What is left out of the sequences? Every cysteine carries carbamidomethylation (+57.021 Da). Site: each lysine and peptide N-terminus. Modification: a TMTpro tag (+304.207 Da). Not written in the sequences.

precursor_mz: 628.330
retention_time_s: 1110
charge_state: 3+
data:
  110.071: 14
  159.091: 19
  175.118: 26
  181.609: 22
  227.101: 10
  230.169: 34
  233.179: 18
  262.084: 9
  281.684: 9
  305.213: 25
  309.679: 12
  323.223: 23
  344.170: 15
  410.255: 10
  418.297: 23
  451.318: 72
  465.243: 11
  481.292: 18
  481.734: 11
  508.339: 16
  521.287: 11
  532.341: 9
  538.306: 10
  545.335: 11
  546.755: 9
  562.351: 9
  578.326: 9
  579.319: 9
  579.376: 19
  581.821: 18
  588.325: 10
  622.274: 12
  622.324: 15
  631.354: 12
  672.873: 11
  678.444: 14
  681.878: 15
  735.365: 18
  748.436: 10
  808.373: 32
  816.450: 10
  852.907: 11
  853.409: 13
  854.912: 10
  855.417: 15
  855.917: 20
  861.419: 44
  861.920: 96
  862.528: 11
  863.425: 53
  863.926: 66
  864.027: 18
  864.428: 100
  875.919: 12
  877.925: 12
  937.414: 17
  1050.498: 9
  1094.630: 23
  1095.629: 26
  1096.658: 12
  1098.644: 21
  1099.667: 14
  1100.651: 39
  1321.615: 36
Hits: {"TRPSSLESVTCWR": 0.99}
PTMs: only the fixed ones
Monoisotopic mass: 1881.9692 Da
Share of listed intensity explained: 22%
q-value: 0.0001
From protein: Leucine-rich repeat-containing protein 41 (LRRC41, Q15345)
Residues: 113-125
Neutral mass: 1881.968 Da
Residues whose order the peaks leave open: T1-R2, P3-S5, C11-W12
Interpreted peaks: 1321.615 [y11], 808.373 [y6], 175.118 [y1], 305.213 [intact tag], 159.091 [imm(W)], 581.821 [b8(2+)], 937.414 [y7], 622.324 [prec-H2O(3+)], 681.878 [b10(2+)], 344.170 [y2-NH3], 631.354 [b9(2+)], 622.274 [y4], 545.335 [b2-NH3], 672.873 [b10-H2O(2+)], 816.450 [b5-NH3], 538.306 [b7(2+)], 281.684 [b2(2+)], 1050.498 [y8]

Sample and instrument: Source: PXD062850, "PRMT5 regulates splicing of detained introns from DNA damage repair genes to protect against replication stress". Sample species: Homo sapiens. The sample: material: Merkel cell carcinoma cells. Cleaved with trypsin. Instrument = Orbitrap Eclipse; fragmentation = HCD.